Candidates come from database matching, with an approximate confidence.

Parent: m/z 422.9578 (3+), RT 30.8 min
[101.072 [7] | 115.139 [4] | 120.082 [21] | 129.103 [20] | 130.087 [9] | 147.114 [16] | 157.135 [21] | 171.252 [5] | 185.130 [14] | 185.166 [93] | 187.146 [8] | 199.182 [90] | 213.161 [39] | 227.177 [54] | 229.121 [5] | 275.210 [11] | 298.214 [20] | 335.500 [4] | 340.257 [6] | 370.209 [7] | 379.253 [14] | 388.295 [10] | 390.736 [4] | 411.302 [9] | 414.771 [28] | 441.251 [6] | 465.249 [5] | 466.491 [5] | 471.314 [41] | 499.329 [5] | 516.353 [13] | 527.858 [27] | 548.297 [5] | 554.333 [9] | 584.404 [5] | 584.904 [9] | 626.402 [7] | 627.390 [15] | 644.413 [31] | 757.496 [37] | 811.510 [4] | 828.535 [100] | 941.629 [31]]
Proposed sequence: VLLLALQQLKK
Match confidence: 99%
Mods: none
Theoretical neutral mass: 1265.8435 Da
Precursor error: +6.4 ppm
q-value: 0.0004
Protein match: Anti-sigma factor antagonist (C3Y92_08855, A0A4P6HQ49)
Protein positions: 60-70
Fragment ions: y7 828.535, a2 185.166, int(LL-CO) 199.182, int(LL) 227.177, y8++ 471.314, b2 213.161, y6 757.496, y8 941.629, y5 644.413, y7++ 414.771, y9++ 527.858, int(LA-CO) 157.135, int(LLA) 298.214, y1-H2O 129.103, y1 147.114, y5-NH3 627.390, int(LA) 185.130, y6++ 379.253, y4 516.353, y2 275.210, y3 388.295, int(LLLA) 411.302, y1-NH3 130.087, int(LQQ) 370.209, Q immonium 101.072, int(ALQQ) 441.251, y4-NH3 499.329, y10++ 584.404, y7-NH3 811.510

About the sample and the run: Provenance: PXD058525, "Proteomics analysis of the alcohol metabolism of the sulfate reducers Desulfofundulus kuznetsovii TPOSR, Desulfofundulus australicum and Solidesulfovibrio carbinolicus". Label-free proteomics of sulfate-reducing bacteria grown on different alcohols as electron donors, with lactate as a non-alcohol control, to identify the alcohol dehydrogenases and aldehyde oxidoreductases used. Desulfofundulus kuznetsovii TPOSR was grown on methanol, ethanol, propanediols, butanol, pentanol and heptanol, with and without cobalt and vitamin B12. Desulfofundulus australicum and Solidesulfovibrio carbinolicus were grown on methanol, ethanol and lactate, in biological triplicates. Recorded for this sample: material: cells; genotype: wild type; treatment: electron donor: methanol; dose: 20 mM; medium: sulfate basal medium with cobalt and vitamin B12; time: mid-exponential phase. The proteins underwent trypsin digestion. MS/MS on Orbitrap Exploris 480, fragmentation by HCD.